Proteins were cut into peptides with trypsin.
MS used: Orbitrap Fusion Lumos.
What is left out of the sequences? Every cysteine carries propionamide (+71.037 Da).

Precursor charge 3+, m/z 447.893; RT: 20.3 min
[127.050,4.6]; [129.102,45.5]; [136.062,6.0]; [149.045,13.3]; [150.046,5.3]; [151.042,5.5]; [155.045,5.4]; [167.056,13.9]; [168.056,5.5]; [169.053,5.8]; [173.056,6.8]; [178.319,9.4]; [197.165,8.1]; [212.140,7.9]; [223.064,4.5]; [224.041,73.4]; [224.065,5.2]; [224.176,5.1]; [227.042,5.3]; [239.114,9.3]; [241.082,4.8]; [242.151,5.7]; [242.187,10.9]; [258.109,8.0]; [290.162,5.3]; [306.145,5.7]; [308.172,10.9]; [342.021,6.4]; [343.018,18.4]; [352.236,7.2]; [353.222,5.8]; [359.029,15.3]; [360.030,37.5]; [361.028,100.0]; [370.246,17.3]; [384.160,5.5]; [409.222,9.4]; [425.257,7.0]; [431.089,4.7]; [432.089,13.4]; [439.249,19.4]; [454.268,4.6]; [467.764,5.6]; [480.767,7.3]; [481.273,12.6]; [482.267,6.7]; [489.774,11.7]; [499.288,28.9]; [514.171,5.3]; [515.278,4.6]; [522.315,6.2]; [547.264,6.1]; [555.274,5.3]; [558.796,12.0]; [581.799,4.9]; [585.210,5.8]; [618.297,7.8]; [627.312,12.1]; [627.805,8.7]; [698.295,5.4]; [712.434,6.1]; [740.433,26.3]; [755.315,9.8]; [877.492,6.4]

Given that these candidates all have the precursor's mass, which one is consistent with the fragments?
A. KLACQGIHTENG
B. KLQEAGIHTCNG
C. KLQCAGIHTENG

Option B. Tally of matched b and y ions: 2 for A, 7 for B and 3 for C.

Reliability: secure, 99%
Assigned peaks:
242.187	b2
370.246	b3
499.288	b4
740.433	b7
877.492	b8
439.249	b8 2+
489.774	b9 2+
173.056	y2-NH3
585.210	y5-NH3
698.295	y6-NH3
755.315	y7-NH3
224.176	b2-H2O
352.236	b3-H2O
353.222	b3-NH3
482.267	b4-NH3
480.767	b9-H2O 2+
712.434	a7
242.151	internal-AGI
258.109	internal-EAG
308.172	internal-GIH
409.222	internal-GIHT